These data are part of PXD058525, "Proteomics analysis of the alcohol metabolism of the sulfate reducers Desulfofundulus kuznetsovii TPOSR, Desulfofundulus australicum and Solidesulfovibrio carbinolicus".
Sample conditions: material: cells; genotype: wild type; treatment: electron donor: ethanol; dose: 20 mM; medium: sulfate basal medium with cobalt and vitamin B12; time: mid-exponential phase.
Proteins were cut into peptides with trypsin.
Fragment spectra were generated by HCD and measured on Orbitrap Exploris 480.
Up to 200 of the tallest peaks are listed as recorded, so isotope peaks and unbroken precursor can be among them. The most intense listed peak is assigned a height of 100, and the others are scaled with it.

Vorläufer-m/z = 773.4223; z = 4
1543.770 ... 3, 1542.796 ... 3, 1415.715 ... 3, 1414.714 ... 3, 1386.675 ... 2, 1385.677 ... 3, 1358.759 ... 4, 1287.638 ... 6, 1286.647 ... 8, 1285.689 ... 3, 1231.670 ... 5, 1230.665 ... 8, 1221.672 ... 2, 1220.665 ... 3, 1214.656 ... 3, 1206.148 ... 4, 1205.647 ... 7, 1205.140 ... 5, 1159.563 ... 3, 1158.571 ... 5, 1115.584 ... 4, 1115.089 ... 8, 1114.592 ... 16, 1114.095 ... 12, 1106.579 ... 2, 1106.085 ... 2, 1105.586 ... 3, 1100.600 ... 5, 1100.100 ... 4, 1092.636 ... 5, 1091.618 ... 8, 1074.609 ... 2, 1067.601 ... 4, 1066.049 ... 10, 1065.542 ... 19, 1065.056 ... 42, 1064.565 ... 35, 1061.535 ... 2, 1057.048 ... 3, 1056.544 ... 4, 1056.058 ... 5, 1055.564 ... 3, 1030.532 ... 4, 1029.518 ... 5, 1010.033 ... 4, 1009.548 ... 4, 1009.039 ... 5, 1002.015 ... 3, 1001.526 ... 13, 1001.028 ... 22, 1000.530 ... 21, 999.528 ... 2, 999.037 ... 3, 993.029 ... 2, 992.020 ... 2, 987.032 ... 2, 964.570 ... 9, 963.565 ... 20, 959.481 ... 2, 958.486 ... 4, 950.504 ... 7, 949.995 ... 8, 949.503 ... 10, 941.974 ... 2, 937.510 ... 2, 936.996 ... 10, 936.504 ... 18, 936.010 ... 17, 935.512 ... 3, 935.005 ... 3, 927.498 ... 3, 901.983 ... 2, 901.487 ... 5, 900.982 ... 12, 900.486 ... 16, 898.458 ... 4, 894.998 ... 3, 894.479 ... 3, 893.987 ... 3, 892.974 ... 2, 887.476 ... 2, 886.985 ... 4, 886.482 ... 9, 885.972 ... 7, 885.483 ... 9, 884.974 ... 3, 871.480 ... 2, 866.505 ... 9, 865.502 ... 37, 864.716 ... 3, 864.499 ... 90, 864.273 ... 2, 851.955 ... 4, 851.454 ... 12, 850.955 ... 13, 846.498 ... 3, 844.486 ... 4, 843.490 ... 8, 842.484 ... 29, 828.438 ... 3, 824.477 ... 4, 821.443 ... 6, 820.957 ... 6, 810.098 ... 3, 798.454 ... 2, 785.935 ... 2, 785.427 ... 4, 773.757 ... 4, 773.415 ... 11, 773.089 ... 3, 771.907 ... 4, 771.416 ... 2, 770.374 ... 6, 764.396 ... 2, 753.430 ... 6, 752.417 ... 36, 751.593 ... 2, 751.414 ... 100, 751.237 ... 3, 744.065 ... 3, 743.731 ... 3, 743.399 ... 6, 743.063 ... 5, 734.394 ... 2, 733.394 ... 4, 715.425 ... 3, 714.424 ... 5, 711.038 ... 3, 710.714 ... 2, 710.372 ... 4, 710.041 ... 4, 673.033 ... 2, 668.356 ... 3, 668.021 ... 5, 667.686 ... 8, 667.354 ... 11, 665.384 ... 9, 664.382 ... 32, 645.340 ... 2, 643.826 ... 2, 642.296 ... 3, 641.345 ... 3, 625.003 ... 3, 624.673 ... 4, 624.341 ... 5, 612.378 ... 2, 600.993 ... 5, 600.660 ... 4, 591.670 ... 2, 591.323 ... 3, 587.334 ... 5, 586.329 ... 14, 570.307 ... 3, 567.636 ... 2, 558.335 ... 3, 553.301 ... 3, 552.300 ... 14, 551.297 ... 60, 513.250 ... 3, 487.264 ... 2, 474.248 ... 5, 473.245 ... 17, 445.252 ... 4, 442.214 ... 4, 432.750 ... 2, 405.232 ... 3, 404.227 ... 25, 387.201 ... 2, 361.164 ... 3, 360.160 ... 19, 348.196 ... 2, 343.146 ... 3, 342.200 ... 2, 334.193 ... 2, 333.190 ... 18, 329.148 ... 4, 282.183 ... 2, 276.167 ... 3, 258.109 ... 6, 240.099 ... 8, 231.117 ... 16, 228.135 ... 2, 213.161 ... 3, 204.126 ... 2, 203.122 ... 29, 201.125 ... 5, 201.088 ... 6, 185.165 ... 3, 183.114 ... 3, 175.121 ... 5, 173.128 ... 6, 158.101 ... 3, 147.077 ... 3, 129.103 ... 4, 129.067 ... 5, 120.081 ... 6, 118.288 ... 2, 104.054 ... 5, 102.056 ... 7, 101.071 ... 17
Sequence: MVELLKQPQYKPMNVAEQVISLFAGTR
Posterior probability: 99%
Calculated mass: 3089.6406 Da; Explained intensity: 74%; Source protein: ATP synthase subunit alpha (atpA, A0A4P6HP40); Location: 416-442; Measured neutral mass: 3089.660 Da; Stretches of unproven order: M1-V2, P8-Q9, P12-N14
Peaks accounted for: imm Q at 101.07; imm E at 102.06; imm M at 104.05; imm F at 120.08; AG internal at 129.07; IS-28 internal at 173.13; y1 at 175.12; IS-18 internal at 183.11; VI-28 internal at 185.17; AE internal at 201.09; IS internal at 201.13; a2 at 203.12; a2 13C at 204.13; VI internal at 213.16; QV internal at 228.14; b2 at 231.12; EQ-18 internal at 240.10; EQ internal at 258.11; y2 at 276.17; AEQ internal at 329.15; y3 at 333.19; y3 13C at 334.19; PMN internal at 343.15; SLF internal at 348.20; b3 at 360.16; b3 13C at 361.16; y4-17 at 387.20; y4 at 404.23; y4 13C at 405.23; y8(2+) at 432.75; PMNV internal at 442.21; a4 at 445.25; b4 at 473.25; b4 13C at 474.25; PMNVA internal at 513.25; y5 at 551.30; y5 13C at 552.30; y5 13C2 at 553.30; a5 at 558.34; b14(3+) at 567.64; b5 at 586.33; b5 13C at 587.33; b15(3+) at 600.66; b15(3+) 13C at 600.99; b16(3+) at 624.34; b16(3+) 13C at 624.67; b16(3+) 13C2 at 625.00; PMNVAE internal at 642.30; y6 at 664.38; y6 13C at 665.38; b17(3+) at 667.35; b17(3+) 13C at 667.69; b17(3+) 13C2 at 668.02; b17(3+) 13C3 at 668.36; b18(3+) at 710.04; b18(3+) 13C at 710.37; b6 at 714.42; b6 13C at 715.43; b19(3+) at 743.06; b19(3+) 13C at 743.40; b19(3+) 13C2 at 743.73; b19(3+) 13C3 at 744.07; y7 at 751.41; y7 13C at 752.42; b7-18 at 824.48; b7 at 842.48; b7 13C at 843.49; b7 13C2 at 844.49; y8-18 at 846.50; b14(2+) at 850.96; b14(2+) 13C at 851.45; b14(2+) 13C2 at 851.96; y8 at 864.50; y8 13C at 865.50; y8 13C2 at 866.51; b15(2+) at 900.49; b15(2+) 13C at 900.98; b15(2+) 13C2 at 901.49; b15(2+) 13C3 at 901.98; b16-17(2+) at 927.50; b16(2+) at 936.01; b16(2+) 13C at 936.50; y9 at 963.57; y9 13C at 964.57; b17-17(2+) at 992.02; b17(2+) at 1000.53; b17(2+) 13C at 1001.03; b17(2+) 13C2 at 1001.53; b18(2+) at 1064.57; b9 at 1067.60; y10-17 at 1074.61; y10 at 1091.62; b19-17(2+) at 1105.59; b19-17(2+) 13C at 1106.09; b19-17(2+) 13C2 at 1106.58; b19(2+) at 1114.10; b19(2+) 13C at 1114.59; b19(2+) 13C2 at 1115.09; b19(2+) 13C3 at 1115.58; b21-18(2+) at 1205.14; b21-18(2+) 13C at 1205.65; b21-18(2+) 13C2 at 1206.15; y11 at 1220.67; y11 13C at 1221.67; b10 at 1230.67; b10 13C at 1231.67; b11 at 1358.76